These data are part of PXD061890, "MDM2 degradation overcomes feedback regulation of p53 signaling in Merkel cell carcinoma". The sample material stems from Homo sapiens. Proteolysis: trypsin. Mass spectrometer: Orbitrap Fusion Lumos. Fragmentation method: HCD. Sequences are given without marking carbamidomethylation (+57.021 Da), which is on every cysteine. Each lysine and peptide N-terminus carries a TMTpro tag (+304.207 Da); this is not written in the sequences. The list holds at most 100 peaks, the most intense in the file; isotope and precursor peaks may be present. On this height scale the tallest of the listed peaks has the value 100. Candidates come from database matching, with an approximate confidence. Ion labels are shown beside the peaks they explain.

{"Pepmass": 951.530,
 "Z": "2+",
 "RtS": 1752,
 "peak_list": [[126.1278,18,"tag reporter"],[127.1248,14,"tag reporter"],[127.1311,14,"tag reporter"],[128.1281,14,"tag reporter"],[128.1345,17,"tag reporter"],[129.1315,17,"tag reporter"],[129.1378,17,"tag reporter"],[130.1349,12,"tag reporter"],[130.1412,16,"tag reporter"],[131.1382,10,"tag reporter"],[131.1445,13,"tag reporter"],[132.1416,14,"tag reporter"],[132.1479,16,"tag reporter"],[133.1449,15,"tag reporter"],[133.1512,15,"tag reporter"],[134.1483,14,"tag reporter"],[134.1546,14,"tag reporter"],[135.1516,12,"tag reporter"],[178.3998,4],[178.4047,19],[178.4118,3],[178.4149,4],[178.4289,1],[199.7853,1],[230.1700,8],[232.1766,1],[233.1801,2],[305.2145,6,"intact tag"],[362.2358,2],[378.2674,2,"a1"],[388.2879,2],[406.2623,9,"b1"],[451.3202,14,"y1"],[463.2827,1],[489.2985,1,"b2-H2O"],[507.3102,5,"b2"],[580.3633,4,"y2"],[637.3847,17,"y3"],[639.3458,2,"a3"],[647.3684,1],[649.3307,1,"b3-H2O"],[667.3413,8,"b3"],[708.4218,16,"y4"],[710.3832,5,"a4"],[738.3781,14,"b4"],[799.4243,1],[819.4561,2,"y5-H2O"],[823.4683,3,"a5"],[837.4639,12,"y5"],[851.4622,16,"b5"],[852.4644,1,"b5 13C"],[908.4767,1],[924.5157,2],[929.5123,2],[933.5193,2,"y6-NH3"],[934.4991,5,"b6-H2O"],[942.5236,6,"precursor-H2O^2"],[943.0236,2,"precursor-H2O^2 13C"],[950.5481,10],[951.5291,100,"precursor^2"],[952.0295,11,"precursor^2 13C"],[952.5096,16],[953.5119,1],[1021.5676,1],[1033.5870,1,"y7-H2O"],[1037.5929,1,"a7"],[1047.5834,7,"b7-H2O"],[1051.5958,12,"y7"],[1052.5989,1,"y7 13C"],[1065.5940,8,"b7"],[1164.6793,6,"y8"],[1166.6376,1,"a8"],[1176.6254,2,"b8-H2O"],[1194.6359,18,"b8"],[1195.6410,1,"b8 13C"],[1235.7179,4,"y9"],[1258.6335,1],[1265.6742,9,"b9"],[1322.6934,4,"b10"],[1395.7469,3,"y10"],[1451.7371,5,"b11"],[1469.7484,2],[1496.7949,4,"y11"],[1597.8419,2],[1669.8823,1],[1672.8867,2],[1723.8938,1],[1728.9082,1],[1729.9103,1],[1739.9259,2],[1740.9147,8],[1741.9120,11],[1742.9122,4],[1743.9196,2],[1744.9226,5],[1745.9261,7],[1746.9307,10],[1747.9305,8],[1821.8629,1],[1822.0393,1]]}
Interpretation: TTCALTLEAGEK
Certainty: secure
Modified residues: only the fixed ones
Share of listed intensity explained: 80%
Backbone bonds with an ion: 10 of 11
Organism: Homo sapiens
Observed mass: 1901.045 Da